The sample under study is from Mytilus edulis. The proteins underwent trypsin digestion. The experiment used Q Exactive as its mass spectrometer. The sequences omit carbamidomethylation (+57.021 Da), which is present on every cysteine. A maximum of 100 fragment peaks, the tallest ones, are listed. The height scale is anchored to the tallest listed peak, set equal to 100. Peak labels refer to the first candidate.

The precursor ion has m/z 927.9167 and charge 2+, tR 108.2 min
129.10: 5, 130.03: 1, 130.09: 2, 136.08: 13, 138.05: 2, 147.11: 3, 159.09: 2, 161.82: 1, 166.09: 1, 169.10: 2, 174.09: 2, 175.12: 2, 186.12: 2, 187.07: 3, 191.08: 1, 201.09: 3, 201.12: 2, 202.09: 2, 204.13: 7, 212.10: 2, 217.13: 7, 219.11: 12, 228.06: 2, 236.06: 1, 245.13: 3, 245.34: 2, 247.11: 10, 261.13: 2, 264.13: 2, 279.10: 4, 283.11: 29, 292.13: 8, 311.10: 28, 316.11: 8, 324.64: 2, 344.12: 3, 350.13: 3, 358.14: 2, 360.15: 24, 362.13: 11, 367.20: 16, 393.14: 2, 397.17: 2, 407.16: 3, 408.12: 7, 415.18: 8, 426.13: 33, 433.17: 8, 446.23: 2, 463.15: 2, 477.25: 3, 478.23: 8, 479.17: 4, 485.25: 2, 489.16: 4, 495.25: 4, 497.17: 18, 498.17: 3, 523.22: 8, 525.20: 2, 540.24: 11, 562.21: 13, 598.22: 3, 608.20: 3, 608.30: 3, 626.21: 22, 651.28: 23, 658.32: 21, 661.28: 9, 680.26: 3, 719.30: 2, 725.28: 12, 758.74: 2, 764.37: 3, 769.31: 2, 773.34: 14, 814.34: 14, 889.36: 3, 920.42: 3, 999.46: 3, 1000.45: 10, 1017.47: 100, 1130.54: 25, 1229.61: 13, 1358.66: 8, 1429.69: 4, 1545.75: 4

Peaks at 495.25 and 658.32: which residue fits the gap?
That is a gap of 163.07, so it matches tyrosine (Y) (residue mass 163.06).

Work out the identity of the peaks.
147.11,y1
204.13,y2
367.20,y3
495.25,y4
658.32,y5
773.34,y6
920.42,y7
1017.47,y8
1130.54,y9
1229.61,y10
1358.66,y11
1429.69,y12
311.10,b2
426.13,b3
497.17,b4
626.21,b5
725.28,b6
129.10,y1-H2O
130.09,y1-NH3
186.12,y2-H2O
477.25,y4-H2O
478.23,y4-NH3
999.46,y8-H2O
1000.45,y8-NH3
247.11,b2-CH4SO
362.13,b3-CH4SO
408.12,b3-H2O
433.17,b4-CH4SO
562.21,b5-CH4SO
608.20,b5-H2O
661.28,b6-CH4SO
283.11,a2
598.22,a5
187.07,internal-DA
201.09,internal-AE
217.13,internal-PF-CO
245.13,internal-PF
264.13,internal-YQ-CO
279.10,internal-YD
292.13,internal-YQ
316.11,internal-DAE
350.13,internal-YDA
360.15,internal-PFD
415.18,internal-DAEV
479.17,internal-YDAE
523.22,internal-PFDY
651.28,internal-PFDYQ
814.34,internal-PFDYQY
136.08,Imm-Y

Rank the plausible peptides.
{"M(ox)YDAEVIPFDYQYGK": "99%"}

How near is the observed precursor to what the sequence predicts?
With a calculated m/z of 927.9164, the error comes to +0.3 ppm.

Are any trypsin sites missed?
No.